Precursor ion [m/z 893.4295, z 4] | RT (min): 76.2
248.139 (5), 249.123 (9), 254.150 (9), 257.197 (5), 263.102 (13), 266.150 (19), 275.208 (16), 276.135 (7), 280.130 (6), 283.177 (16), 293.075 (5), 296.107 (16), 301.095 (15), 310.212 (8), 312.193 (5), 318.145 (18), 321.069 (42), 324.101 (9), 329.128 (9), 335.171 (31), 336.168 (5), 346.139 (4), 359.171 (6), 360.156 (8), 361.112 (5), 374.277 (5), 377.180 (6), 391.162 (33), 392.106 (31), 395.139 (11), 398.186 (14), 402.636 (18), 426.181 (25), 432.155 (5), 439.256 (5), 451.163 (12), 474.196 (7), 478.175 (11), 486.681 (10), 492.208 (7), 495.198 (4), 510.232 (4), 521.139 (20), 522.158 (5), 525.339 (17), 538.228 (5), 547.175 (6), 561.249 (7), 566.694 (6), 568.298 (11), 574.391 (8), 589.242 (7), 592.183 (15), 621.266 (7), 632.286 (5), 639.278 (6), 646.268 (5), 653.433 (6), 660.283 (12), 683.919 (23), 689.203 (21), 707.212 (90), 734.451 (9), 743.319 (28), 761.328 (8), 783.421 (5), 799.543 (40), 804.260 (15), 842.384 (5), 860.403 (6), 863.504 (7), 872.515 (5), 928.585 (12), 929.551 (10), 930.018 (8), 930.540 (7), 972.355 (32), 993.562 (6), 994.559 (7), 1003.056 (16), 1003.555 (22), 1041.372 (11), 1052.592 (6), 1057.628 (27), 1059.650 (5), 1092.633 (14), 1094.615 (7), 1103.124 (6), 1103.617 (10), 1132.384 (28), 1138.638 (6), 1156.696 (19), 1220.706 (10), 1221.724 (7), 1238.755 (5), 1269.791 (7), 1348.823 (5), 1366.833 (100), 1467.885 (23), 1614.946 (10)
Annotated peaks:
y(12): 1366.833
b(6): 707.212
b(2): 321.069
y(7): 799.543
internal-FDQ: 391.162
b(9): 972.355
b(3): 392.106
b(10): 1132.384
y(9): 1057.628
internal-PPAC(cam): 426.181
y(13): 1467.885
y(12)^2+: 683.919
y(17)^2+ M+1: 1003.555
b(6)-18: 689.203
y(10): 1156.696
internal-PPA: 266.150
internal-PKSLV: 525.339
y(2): 275.208
internal-C(cam)Y-28: 296.107
y(17)^2+: 1003.056
b(5): 592.183
b(7): 804.260
internal-FD: 263.102
y(8): 928.585
internal-PPAC(cam)YA: 660.283
internal-AC(cam)Y: 395.139
internal-PLVEE: 568.298
y(14): 1614.946
y(19)^2+ M+1: 1103.617
internal-PAC(cam): 329.128
y(13)^2+: 734.451
internal-FT: 249.123
internal-C(cam)Y: 324.101
internal-PLV: 310.212
y(5): 574.391
y(15)-17^2+: 863.504
internal-DQFT: 492.208
internal-PPAC(cam)Y: 589.242
y(11): 1269.791
internal-QF: 276.135
y(19)-17^2+: 1094.615
y(19)^2+: 1103.124
internal-QFT: 377.180
y(18)^2+: 1052.592
internal-PKSLVK: 653.433
y(20)^2+: 1138.638
internal-QFT-18: 359.171
a(2): 293.075
y(12)-18: 1348.823
internal-PLVE: 439.256
internal-FDQF: 538.228
internal-C(cam)AEA: 432.155
internal-QF-28: 248.139
internal-TPL: 312.193
y(2)-18: 257.197
y(3): 374.277
Top candidate: C(cam)C(cam)AEADPPAC(cam)YATVFDQFTPLVEEPKSLVKK 0.99
PTMs: carbamidomethylation on C1, carbamidomethylation on C2 and carbamidomethylation on C10
Molecular formula: C158H244N38O50S3
Monoisotopic mass: 3569.6881 Da
Intensity explained: 69%
Cleavages seen: 22 of 30
Protein: Albumin (ALB, A0A3Q2I2E9)
Residues: 420-450
Observed mass: 3569.689 Da
Order taken from the database: E4-A5, P8-A9, F15-Q17, P25-K26, S27-L28

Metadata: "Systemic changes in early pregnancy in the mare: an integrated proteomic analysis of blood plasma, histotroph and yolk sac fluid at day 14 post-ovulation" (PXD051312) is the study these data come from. The sample material stems from Equus caballus. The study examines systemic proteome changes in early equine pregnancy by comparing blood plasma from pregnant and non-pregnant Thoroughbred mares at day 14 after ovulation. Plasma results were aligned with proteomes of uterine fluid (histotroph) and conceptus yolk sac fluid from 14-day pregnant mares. Sample details: health: non-pregnant; time: day 14 post-ovulation. Digestion was done with trypsin. Fragment ions were generated by HCD.